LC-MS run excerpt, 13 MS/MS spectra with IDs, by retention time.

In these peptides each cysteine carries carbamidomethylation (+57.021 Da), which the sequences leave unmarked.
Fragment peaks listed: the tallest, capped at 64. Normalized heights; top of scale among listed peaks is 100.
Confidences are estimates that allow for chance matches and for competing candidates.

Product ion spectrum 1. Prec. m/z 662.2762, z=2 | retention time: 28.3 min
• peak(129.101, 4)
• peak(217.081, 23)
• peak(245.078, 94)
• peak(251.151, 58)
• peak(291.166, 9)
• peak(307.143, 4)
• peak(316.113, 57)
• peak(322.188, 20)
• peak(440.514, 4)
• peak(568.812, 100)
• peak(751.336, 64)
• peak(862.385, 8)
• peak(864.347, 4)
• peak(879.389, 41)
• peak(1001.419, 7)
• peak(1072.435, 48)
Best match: DEAEQGTCAASGK, fairly confident, 90%
Assignments: [(129.10, "y1-H2O"), (217.08, "a2"), (245.08, "b2"), (291.17, "y3"), (316.11, "b3"), (751.34, "y8"), (862.39, "y9-NH3"), (879.39, "y9")]

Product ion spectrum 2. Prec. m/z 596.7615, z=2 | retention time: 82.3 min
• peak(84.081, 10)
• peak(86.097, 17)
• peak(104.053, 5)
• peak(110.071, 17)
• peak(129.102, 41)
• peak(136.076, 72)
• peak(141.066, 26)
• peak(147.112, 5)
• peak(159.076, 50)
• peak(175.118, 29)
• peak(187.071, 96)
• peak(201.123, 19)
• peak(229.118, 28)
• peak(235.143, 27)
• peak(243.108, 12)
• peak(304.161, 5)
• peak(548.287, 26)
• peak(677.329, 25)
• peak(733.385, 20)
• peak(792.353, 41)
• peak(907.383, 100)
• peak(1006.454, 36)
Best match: GEVDDEMIER, confident, 99%
Assignments: [(86.10, "immonium L/I"), (104.05, "immonium M"), (159.08, "a2"), (175.12, "y1"), (187.07, "b2"), (201.12, "internal EV-CO"), (229.12, "internal EV"), (304.16, "y2"), (548.29, "y4"), (677.33, "y5"), (792.35, "y6"), (907.38, "y7"), (1006.45, "y8")]

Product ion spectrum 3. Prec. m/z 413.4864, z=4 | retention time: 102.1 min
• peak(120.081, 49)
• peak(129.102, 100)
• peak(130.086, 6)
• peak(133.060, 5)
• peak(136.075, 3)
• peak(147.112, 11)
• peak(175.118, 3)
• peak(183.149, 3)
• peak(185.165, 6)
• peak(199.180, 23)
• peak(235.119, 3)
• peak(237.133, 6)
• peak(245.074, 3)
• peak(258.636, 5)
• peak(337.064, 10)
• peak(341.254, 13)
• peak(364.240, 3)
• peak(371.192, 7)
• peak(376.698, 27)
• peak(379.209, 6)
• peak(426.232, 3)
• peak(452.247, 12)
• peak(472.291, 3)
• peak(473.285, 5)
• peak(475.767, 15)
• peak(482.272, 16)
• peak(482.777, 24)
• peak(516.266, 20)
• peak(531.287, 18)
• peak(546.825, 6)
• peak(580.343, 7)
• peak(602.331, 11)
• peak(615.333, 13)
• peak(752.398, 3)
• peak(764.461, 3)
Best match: KVLMTQGEALKGFTK, confident, 99%
Assignments: [(120.08, "immonium F"), (129.10, "y1-H2O"), (130.09, "y1-NH3"), (147.11, "y1"), (341.25, "b3"), (371.19, "internal GEAL"), (452.25, "y4"), (472.29, "b4"), (475.77, "y9(2+)"), (531.29, "y10-NH3(2+)"), (580.34, "y5"), (764.46, "y7")]

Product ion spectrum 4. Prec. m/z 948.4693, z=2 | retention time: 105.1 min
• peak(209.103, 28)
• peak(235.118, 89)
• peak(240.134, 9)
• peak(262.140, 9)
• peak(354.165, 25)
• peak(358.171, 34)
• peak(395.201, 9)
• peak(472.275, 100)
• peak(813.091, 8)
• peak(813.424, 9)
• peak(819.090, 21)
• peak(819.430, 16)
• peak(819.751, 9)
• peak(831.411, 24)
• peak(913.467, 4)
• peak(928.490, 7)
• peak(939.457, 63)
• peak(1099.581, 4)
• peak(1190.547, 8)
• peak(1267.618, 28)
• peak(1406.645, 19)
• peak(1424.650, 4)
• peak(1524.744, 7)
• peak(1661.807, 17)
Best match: HPHSAVPDGYYTVPLDK, fairly confident, 90%
Assignments: [(235.12, "b2"), (262.14, "y2"), (354.17, "b3-H2O"), (395.20, "internal HSAV"), (472.28, "y4"), (831.41, "y15(2+)"), (939.46, "precursor-H2O(2+)"), (1267.62, "y11"), (1406.65, "b13-H2O"), (1424.65, "b13"), (1524.74, "y14"), (1661.81, "y15")]

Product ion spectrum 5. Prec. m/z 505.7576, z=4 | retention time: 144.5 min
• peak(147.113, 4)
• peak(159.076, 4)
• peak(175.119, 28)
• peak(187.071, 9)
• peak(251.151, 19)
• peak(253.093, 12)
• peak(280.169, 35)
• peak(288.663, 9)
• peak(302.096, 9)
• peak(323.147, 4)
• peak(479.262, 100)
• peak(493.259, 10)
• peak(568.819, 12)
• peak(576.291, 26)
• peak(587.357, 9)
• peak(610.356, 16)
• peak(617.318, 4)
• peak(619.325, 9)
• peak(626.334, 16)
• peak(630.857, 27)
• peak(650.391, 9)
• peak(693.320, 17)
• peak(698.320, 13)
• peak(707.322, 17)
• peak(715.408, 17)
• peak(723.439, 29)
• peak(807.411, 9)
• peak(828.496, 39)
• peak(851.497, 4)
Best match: NAHLFDADGEVQLTFSKK, fairly confident, 90%
Assignments: [(147.11, "y1"), (323.15, "b3"), (568.82, "y10(2+)"), (610.36, "y5"), (626.33, "y11(2+)"), (698.32, "b6"), (723.44, "y6"), (851.50, "y7")]

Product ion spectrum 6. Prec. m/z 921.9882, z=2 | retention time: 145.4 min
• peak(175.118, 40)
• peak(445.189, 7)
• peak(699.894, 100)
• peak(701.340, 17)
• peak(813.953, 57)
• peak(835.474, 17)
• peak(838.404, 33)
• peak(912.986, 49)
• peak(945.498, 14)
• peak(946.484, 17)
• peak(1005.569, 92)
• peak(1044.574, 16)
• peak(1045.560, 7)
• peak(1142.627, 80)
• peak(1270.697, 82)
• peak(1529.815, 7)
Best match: TDLDKGAHGITAFIVER, fairly confident, 90%
Assignments: [(175.12, "y1"), (445.19, "b4"), (699.89, "y13(2+)"), (701.34, "b7"), (813.95, "y15(2+)"), (835.47, "y7"), (838.40, "b8"), (912.99, "precursor-H2O(2+)"), (1005.57, "y9"), (1142.63, "y10"), (1270.70, "y12")]

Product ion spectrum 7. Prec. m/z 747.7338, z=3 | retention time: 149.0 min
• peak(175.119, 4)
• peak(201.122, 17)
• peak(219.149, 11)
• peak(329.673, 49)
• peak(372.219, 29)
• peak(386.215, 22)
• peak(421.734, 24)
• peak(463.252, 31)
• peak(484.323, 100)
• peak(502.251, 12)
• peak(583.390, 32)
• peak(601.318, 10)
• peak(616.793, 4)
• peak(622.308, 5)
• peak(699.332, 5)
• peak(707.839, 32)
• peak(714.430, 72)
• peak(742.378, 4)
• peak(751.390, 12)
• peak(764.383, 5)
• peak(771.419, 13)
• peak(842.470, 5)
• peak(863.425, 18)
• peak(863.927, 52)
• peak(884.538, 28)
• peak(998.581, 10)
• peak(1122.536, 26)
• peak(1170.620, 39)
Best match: HGAVHVGIATQGDNGLMVPVLR, confident, 99%
Assignments: [(175.12, "y1"), (329.67, "b7(2+)"), (386.22, "b8(2+)"), (421.73, "b9(2+)"), (463.25, "b10-H2O(2+)"), (484.32, "y4"), (502.25, "b5"), (583.39, "y5"), (601.32, "b6"), (622.31, "b13(2+)"), (699.33, "b15-NH3(2+)"), (707.84, "b15(2+)"), (714.43, "y6"), (764.38, "b16(2+)"), (771.42, "b8"), (842.47, "b9"), (884.54, "y8"), (998.58, "y9"), (1170.62, "y11")]

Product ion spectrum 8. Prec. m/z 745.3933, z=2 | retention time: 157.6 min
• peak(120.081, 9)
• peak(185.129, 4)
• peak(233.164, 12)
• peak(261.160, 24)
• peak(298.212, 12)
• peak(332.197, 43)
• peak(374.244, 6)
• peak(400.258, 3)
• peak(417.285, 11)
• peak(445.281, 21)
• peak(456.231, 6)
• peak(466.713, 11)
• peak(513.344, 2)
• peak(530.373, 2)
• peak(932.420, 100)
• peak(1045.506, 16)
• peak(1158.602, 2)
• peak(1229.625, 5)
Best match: FLALLPYTDSHGR, fairly confident, 90%
Assignments: [(120.08, "immonium F"), (185.13, "internal LA"), (233.16, "a2"), (261.16, "b2"), (298.21, "internal LAL"), (332.20, "b3"), (417.29, "a4"), (445.28, "b4"), (456.23, "y4"), (466.71, "y8(2+)"), (932.42, "y8"), (1045.51, "y9"), (1229.63, "y11")]

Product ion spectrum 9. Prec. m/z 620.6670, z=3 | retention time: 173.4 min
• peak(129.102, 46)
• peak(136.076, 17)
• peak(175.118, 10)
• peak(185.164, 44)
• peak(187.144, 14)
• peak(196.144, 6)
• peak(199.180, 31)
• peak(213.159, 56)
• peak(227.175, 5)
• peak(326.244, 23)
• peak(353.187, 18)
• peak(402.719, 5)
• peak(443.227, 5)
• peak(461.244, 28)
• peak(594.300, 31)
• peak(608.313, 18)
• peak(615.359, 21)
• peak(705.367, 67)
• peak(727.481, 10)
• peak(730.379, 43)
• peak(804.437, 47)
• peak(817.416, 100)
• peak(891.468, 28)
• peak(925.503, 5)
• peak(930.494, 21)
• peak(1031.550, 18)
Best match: LINEPYVTISDNLNVR, fairly confident, 90%
Assignments: [(136.08, "immonium Y"), (175.12, "y1"), (199.18, "a2"), (227.18, "b2"), (615.36, "y5"), (730.38, "b6"), (817.42, "y7"), (930.49, "b8"), (1031.55, "y9")]

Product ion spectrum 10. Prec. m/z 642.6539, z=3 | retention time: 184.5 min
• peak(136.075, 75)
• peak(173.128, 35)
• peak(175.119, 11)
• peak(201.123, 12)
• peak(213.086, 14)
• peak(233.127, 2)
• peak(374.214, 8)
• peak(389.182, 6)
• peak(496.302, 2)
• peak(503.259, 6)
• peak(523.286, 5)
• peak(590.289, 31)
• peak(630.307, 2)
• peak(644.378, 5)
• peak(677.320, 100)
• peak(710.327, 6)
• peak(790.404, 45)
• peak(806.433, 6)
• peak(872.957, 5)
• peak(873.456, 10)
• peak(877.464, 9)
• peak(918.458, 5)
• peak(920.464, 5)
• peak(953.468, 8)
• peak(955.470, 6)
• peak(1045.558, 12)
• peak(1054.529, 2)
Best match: SLTEQALETYLSSEQAR, confident, 99%
Assignments: [(136.08, "immonium Y"), (173.13, "a2"), (175.12, "y1"), (201.12, "b2"), (374.21, "y3"), (503.26, "y4"), (590.29, "y5"), (630.31, "b6"), (677.32, "y6"), (790.40, "y7"), (953.47, "y8"), (955.47, "b9-H2O")]
Likely interfering peptide: PTCTLHPLPYQPDPAAYFAHLR [z=4] - y4 496.30, b6 710.33, y6 806.43, y7 877.46, b8 920.46, y9 1045.56

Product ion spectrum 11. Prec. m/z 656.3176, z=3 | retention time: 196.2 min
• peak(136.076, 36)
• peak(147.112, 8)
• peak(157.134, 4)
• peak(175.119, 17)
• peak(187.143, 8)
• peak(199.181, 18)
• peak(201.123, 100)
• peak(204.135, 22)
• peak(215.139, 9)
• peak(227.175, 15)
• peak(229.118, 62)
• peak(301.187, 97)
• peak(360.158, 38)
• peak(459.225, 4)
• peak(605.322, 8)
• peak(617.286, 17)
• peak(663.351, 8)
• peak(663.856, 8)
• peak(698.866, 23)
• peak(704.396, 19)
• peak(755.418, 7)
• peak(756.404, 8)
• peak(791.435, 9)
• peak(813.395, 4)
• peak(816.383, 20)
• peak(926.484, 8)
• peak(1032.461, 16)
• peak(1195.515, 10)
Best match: DLMVVTLYSEAQNSDPGK, confident, 99%
Assignments: [(136.08, "immonium Y"), (147.11, "y1"), (187.14, "internal TL-CO"), (201.12, "a2"), (204.14, "y2"), (215.14, "internal TL"), (229.12, "b2"), (301.19, "y3"), (360.16, "b3"), (459.23, "b4"), (617.29, "y6"), (816.38, "y8"), (1032.46, "y10"), (1195.52, "y11")]

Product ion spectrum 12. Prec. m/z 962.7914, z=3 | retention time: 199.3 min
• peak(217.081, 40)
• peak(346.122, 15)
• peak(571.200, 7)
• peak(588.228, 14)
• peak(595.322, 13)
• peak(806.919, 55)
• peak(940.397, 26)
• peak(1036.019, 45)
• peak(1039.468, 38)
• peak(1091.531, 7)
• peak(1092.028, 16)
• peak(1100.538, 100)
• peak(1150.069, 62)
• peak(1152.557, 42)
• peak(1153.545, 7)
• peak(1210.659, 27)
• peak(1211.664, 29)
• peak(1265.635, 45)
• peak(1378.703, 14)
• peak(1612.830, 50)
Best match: SEENQVESEELPHLLLVDDDATFTR, confident, 99%
Assignments: [(217.08, "b2"), (346.12, "b3"), (571.20, "b5-NH3"), (588.23, "b5"), (595.32, "y5"), (806.92, "y14(2+)"), (940.40, "y8"), (1036.02, "y18(2+)"), (1039.47, "y9"), (1091.53, "y19-H2O(2+)"), (1092.03, "y19-NH3(2+)"), (1100.54, "y19(2+)"), (1150.07, "y20(2+)"), (1152.56, "y10"), (1265.64, "y11"), (1378.70, "y12"), (1612.83, "y14")]

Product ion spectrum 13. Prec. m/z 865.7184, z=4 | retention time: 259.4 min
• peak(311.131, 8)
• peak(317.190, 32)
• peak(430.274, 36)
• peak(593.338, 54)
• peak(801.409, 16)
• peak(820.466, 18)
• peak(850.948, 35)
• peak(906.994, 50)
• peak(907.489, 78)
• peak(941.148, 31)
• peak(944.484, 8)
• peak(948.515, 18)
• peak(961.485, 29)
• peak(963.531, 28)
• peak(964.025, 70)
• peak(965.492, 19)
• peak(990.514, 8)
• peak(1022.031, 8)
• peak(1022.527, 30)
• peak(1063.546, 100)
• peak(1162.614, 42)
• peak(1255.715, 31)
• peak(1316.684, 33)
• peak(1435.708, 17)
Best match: TKDLLNKLNGMGLSDVLIVSDAVDQNLYLAAR, fairly confident, 90%
Assignments: [(317.19, "y3"), (430.27, "y4"), (593.34, "y5"), (820.47, "y7"), (906.99, "b17(2+)"), (907.49, "b17(2+) 13C"), (948.52, "y8"), (963.53, "b18(2+)"), (1022.53, "y19-H2O(2+)"), (1063.55, "y9"), (1162.61, "y10"), (1435.71, "y13")]

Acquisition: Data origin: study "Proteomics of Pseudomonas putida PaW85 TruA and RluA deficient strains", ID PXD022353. Species of origin: Pseudomonas putida KT2440. Experimental condition: strain: PaW85 (KT2440 isogenic); material: whole cells; genotype: truA deletion; medium: M9 glucose + casamino acids; time: mid-log phase. Enzyme: trypsin. Instrument | LTQ Orbitrap XL.